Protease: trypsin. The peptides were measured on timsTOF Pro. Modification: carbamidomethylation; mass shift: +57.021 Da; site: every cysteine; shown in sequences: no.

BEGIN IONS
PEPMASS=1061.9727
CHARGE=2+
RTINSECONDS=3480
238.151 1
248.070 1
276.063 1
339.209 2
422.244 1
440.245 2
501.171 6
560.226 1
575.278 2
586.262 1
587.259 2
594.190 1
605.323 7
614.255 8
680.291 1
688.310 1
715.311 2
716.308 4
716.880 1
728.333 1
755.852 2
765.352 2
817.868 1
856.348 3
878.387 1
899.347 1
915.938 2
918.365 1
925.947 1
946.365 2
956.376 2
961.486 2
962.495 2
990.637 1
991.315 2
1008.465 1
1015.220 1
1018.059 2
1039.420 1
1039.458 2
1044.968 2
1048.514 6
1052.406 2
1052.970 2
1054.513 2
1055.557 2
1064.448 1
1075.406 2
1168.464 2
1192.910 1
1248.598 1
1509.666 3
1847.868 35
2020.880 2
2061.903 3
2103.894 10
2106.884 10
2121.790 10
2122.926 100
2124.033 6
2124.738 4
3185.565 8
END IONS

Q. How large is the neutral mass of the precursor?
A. 2121.931 Da; that is (m/z − 1.00728) times 2.

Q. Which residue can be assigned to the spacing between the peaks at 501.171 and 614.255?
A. Peak-to-peak difference 113.084; matches leucine or isoleucine (L/I), residue mass 113.084.

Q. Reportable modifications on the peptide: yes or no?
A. Negative.

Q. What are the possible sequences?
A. DCPQLTCAESDQITLTDR
Estimated confidence: 0.99
Other contenders: none found

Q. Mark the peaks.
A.
2122.93: parent+
1847.87: y16+
614.26: b5+
605.32: y5+
1048.51: y9+
501.17: b4+
1509.67: y13+
715.31: b6+
946.37: b8+
1052.97: parent-H2O++
1075.41: b9+
961.49: y8+
962.50: y8+ isotope
440.25: int PQLT
1248.60: y11+
276.06: b2+
248.07: a2+
586.26: a5+